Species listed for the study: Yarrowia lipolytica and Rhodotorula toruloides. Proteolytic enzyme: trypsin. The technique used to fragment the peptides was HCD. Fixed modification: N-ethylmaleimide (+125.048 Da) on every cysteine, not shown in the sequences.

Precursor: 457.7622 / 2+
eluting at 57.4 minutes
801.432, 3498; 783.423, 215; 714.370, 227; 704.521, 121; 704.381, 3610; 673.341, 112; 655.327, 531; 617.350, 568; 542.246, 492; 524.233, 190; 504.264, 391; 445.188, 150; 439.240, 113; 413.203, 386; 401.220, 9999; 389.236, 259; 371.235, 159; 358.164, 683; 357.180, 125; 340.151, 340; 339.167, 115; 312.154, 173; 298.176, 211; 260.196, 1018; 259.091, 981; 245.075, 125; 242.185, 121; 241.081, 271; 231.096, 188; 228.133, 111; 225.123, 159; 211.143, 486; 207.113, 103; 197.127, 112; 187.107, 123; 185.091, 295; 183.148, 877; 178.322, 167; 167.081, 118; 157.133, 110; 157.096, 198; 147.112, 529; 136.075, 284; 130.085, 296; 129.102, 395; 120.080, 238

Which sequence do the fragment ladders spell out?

The precursor is at m/z 457.7622, its charge is 2+, and its neutral mass is 913.510 Da.

The y-ion series, read from the C-terminus, with a start of 19.018 (water plus a proton):
y1 147.112: +128.094 = K
y2 260.196: +113.084 = L/I
y3 389.236: +129.040 = E
y4 504.264: +115.028 = D
y5 617.350: +113.086 = L/I
y6 704.381: +87.031 = S
y7 801.432: +97.051 = P
Beyond the last y ion, up to the whole peptide (MH+): 113.09 = L/I

Reading the b ions from the N-terminus, with a proton (1.007) as the start:
b2 211.143: +210.136 = a gap consistent with L/I + P
b3 298.176: +87.033 = S
b? 655.327: +357.151 = an unassigned stretch
From: last b ion; to: whole peptide (MH+ - H2O); difference: 241.18 = a gap consistent with K + L/I

matched_peptide = LPSLDELK; calculated_mass = 913.512 Da. The ladders do not distinguish L from I.

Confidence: very strong
Ions assigned:
  147.112 y1
  260.196 y2
  389.236 y3
  504.264 y4
  617.350 y5
  704.381 y6
  801.432 y7
  401.220 y7++
  211.143 b2
  298.176 b3
  655.327 b6
  129.102 y1-H2O
  130.085 y1-NH3
  242.185 y2-H2O
  783.423 y7-H2O
  183.148 a2
  157.096 int. PS-CO
  167.081 int. PS-H2O
  185.091 int. PS
  245.075 int. DE
  413.203 int. PSLD
  445.188 int. SLDE
  542.246 int. PSLDE